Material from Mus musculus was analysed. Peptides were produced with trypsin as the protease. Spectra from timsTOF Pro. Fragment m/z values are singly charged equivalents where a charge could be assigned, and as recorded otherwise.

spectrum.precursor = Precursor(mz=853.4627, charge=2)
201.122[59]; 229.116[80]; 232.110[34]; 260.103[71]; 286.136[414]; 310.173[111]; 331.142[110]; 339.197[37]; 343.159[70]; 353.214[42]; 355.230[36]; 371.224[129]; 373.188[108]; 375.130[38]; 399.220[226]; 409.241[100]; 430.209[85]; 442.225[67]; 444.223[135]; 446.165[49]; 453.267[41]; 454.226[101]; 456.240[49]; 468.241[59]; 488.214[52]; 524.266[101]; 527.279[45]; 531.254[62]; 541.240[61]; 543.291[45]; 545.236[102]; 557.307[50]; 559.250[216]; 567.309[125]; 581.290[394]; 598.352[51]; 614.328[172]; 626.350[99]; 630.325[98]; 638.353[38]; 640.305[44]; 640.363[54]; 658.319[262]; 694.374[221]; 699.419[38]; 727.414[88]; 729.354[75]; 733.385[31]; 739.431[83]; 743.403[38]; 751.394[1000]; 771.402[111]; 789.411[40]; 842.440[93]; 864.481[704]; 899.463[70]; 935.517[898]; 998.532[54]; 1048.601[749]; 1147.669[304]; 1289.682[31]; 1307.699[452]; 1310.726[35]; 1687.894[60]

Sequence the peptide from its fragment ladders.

The neutral mass is 1704.911 Da for the 2+ precursor at m/z 853.4627.

y ladder from the C-terminus, baseline water + proton = 19.018:
y2 310.173: +291.155 = possibly K + Y
y3 409.241: +99.068 = V
y4 524.266: +115.025 = D
y5 581.290: +57.024 = G
y6 694.374: +113.084 = L/I
y7 751.394: +57.020 = G
y8 864.481: +113.087 = L/I
y9 935.517: +71.036 = A
y10 1048.601: +113.084 = L/I
y11 1147.669: +99.068 = V
y12 1307.699: +160.030 = C(+57.02)
Final y -> MH+: 398.22 = a stretch of undetermined residues

The b ions, taken from the N-terminus, build up from a proton (1.007):
b2 229.116: +228.109 = possibly D + L/I, or E + V, or M + P
b3 286.136: +57.020 = G
b4 399.220: +113.084 = L/I
b5 559.250: +160.030 = C(+57.02)
b6 658.319: +99.069 = V
b7 771.402: +113.083 = L/I
b8 842.440: +71.038 = A

Combined: {228.109}GLC[+57.0215]VLALGLGDV{291.155}. These steps give only the mass of each gap. Any L could be I.

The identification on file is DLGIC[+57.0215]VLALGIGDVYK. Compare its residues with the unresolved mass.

Gap 228.109 -> DL (228.111)
Gap 291.155 -> YK (291.158)
Whole peptide: calculated 1704.912 Da, measured 1704.911.

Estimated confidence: 0.99
Fragment ions: 310.173 = y2+ | 409.241 = y3+ | 524.266 = y4+ | 581.290 = y5+ | 694.374 = y6+ | 751.394 = y7+ | 864.481 = y8+ | 935.517 = y9+ | 1048.601 = y10+ | 1147.669 = y11+ | 1307.699 = y12+ | 229.116 = b2+ | 286.136 = b3+ | 399.220 = b4+ | 559.250 = b5+ | 658.319 = b6+ | 771.402 = b7+ | 842.440 = b8+ | 733.385 = y7-H2O+ | 1289.682 = y12-H2O+ | 541.240 = b5-H2O+ | 640.305 = b6-H2O+ | 201.122 = a2+ | 371.224 = a4+ | 531.254 = a5+ | 630.325 = a6+ | 743.403 = a7+ | 232.110 = internal C[+57.0215]V-CO | 260.103 = internal C[+57.0215]V | 331.142 = internal GIC[+57.0215] | 343.159 = internal GIGD | 355.230 = internal LALG | 373.188 = internal IC[+57.0215]V | 430.209 = internal GIC[+57.0215]V | 444.223 = internal LGIC[+57.0215]